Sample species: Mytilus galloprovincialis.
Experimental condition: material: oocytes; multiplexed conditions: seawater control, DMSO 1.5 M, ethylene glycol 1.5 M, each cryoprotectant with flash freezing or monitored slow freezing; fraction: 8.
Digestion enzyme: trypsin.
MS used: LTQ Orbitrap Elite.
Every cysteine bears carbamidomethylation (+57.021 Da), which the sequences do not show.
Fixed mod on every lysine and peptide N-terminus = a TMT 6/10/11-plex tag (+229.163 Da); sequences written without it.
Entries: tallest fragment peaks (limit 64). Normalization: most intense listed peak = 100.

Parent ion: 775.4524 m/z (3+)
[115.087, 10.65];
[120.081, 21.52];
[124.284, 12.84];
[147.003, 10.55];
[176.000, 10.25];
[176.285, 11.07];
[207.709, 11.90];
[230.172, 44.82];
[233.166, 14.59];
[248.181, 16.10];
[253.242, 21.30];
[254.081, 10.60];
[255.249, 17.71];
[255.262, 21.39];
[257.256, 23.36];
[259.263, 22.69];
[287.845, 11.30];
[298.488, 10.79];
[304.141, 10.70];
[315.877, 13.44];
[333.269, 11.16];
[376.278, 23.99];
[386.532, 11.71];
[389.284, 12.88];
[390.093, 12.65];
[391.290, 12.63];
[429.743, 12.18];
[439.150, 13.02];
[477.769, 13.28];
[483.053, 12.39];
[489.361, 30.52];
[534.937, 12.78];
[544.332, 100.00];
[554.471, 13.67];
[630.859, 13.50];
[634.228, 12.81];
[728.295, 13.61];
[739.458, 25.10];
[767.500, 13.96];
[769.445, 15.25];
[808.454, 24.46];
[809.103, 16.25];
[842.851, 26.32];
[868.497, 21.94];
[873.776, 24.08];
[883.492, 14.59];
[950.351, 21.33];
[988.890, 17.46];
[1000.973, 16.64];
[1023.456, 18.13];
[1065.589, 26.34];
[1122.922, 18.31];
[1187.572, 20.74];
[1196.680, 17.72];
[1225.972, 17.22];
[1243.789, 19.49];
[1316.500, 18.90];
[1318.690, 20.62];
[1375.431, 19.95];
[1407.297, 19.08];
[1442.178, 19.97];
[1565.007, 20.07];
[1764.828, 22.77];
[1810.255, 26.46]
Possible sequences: {"SINPQNLSLFIESYLK": "99%"}
Mods: only the fixed ones; Elemental formula: C102[13C]8H176N22[15N]2O30; Calculated monoisotopic mass: 2323.3193 Da; Precursor error: +6.9 ppm; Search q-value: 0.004; Taxon: Mytilus galloprovincialis; Neutral mass: 2323.335 Da
Peak assignments: b3 = 544.332; intact tag = 230.172; y2 = 489.361; b8-H2O = 1065.589; y4 = 739.458; y1 = 376.278; y5 = 868.497; imm F = 120.081; b9 = 1196.680; b5 = 769.445; b6 = 883.492